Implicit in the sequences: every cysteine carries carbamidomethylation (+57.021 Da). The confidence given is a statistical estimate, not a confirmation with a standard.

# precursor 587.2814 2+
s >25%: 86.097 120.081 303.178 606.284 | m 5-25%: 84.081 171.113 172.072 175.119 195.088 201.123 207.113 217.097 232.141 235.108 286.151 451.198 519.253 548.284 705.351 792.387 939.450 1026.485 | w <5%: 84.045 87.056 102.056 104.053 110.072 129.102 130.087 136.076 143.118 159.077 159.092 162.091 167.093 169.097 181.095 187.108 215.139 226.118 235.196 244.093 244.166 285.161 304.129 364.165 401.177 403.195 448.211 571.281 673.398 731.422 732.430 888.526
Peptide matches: {"FSFSVSATDGR": "almost certain"}
PTMs: none; Error: +1.7 ppm; Explained intensity: 52%; Bonds covered: 9 of 10; Protein: Queuine tRNA-ribosyltransferase (tgt, A1B392); Position in protein: 9-19; Species: Paracoccus denitrificans; Precursor neutral mass: 1172.548 Da; Stretches of unproven order: T8-D9
Peak assignments:
120.081: imm. F
606.284: y6
232.141: y2
207.113: a2
175.119: y1
792.387: y8
235.108: b2
705.351: y7
217.097: b2-H2O
939.450: y9
519.253: y5
451.198: b4-H2O
1026.485: y10
364.165: b3-H2O
448.211: y4
187.108: internal-SV
159.077: internal-SA
169.097: internal-SV-H2O

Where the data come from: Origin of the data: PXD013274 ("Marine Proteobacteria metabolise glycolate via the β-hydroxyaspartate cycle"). Sample origin: Paracoccus denitrificans PD1222. Recorded for this sample: strain: PD1222; material: cells; time: mid-exponential phase; extract: SDS lysate, tryptic peptides (SP3). The protein sample was treated with trypsin for digestion. Data acquired on Q Exactive.